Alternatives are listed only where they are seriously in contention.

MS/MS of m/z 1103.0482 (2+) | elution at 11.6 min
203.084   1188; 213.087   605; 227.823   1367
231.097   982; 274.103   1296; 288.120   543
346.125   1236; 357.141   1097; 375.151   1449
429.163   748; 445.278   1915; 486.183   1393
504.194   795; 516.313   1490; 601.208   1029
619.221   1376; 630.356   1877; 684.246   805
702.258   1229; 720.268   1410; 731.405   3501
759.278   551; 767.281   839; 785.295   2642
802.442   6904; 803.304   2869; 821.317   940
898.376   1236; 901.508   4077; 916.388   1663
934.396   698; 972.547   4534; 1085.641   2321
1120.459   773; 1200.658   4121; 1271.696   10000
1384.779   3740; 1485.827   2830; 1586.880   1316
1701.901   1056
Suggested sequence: SGETEDTTIADLAVATNAGQIK (secure, 99%)
Modifications: none | Theoretical neutral mass: 2204.0808 Da | Precursor error: +0.5 ppm | Intensity explained: 88% | Observed mass: 2204.082 Da
What each peak is: 213.087 = internal ET-H2O | 231.097 = internal ET | 274.103 = b3 | 288.120 = internal GET | 346.125 = internal TED | 357.141 = b4-H2O | 375.151 = b4 | 445.278 = y4 | 486.183 = b5-H2O | 504.194 = b5 | 516.313 = y5 | 601.208 = b6-H2O | 619.221 = b6 | 630.356 = y6 | 702.258 = b7-H2O | 720.268 = b7 | 731.405 = y7 | 802.442 = y8 | 803.304 = b8-H2O | 821.317 = b8 | 901.508 = y9 | 916.388 = b9-H2O | 934.396 = b9 | 972.547 = y10 | 1085.641 = y11 | 1120.459 = b11 | 1200.658 = y12 | 1271.696 = y13 | 1384.779 = y14 | 1485.827 = y15 | 1586.880 = y16 | 1701.901 = y17

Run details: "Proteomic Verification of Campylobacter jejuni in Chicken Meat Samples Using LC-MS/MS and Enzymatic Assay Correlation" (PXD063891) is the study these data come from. Bacterial colonies isolated from retail chicken meat, screened with a chromogenic hippuricase assay for Campylobacter jejuni, were analysed by shotgun proteomics to verify species identity. Isolates with both positive and negative enzymatic results were included. Sample details: material: bacterial colonies isolated from retail chicken meat; medium: selective agar, microaerobic, 37 °C; extract: whole-cell lysate, in-gel trypsin digest. The digesting enzyme was trypsin. The data come from Orbitrap Exploris 240.